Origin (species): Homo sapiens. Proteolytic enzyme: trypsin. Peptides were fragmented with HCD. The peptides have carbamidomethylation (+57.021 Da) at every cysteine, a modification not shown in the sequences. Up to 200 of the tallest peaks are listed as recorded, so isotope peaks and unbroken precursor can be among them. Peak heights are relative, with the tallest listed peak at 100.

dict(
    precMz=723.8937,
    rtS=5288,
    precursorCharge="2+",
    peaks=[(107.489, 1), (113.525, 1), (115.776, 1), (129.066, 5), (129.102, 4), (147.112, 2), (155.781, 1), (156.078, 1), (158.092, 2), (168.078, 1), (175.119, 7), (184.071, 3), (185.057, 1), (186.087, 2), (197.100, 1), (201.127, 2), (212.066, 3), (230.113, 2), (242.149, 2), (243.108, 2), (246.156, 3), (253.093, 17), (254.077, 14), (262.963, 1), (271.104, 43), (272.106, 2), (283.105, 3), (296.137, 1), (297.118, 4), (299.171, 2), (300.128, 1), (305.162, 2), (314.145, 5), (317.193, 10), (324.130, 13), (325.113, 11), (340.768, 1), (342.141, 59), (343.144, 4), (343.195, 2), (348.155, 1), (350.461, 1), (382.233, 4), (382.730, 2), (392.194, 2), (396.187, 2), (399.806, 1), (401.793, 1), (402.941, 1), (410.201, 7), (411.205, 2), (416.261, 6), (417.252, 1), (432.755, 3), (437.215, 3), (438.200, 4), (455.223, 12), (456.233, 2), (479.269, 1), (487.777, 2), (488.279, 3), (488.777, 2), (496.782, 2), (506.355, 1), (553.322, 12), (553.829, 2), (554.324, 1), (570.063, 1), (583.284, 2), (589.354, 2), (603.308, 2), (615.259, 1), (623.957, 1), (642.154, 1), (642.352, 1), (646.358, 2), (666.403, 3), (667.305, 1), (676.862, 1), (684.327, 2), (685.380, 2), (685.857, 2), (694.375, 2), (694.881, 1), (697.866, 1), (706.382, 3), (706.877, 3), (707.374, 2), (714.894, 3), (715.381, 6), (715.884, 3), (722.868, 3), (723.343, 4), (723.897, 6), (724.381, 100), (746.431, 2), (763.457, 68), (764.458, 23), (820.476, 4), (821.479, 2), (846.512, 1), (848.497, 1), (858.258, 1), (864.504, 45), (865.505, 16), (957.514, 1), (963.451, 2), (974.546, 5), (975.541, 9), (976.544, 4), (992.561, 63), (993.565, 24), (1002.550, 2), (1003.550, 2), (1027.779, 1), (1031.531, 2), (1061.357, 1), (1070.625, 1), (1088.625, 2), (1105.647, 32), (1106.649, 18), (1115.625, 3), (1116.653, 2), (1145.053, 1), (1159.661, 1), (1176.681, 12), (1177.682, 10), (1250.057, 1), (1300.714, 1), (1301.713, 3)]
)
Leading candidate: [+42.0106]-NNALQTPLHVAAR (0.99)
Chemical formula: C62H103N21O19
Calculated mass: 1445.7739 Da
Explained intensity: 73%
Backbone bonds with an ion: 11 of 12
From protein: Serine/threonine-protein phosphatase 6 regulatory ankyrin repeat subunit B (ANKRD44, Q8N8A2)
Organism: Homo sapiens
Measured neutral mass: 1445.773 Da
Ion assignments: 763.457 [y7] | 992.561 [y9] | 342.141 [b3] | 864.504 [y8] | 271.104 [b2] | 1105.647 [y10] | 993.565 [y9 M+1] | 764.458 [y7 M+1] | 1106.649 [y10 M+1] | 253.093 [b2-H2O] | 865.505 [y8 M+1] | 254.077 [b2-NH3] | 324.130 [b3-H2O] | 455.223 [b4] | 1176.681 [y11] | 553.322 [y5] | 325.113 [b3-NH3] | 317.193 [y3] | 1177.682 [y11 M+1] | 975.541 [y9-NH3] | 175.119 [y1] | 416.261 [y4] | 723.897 [p^2+] | 715.381 [p-NH3^2+] | 314.145 [a3] | 129.066 [a1] | 974.546 [y9-H2O] | 382.233 [y7^2+] | 438.200 [b4-NH3] | 343.144 [b3 M+1] | 976.544 [y9-NH3 M+1] | 246.156 [y2] | 666.403 [y6] | 715.884 [p-NH3^2+ M+1] | 432.755 [y8^2+] | 714.894 [p-H2O^2+] | 437.215 [b4-H2O] | 230.113 [int QT] | 242.149 [int LQ] | 1031.531 [b9] | 343.195 [int LQT] | 299.171 [int NAL] | 186.087 [int NA] | 746.431 [y7-NH3] | 684.327 [b6] | 487.777 [y9-H2O^2+] | 243.108 [a2] | 158.092 [y1-NH3] | 272.106 [b2 M+1] | 496.782 [y9^2+] | 583.284 [b5] | 1088.625 [y10-NH3] | 667.305 [b6-NH3] | 1159.661 [y11-NH3] | 554.324 [y5 M+1]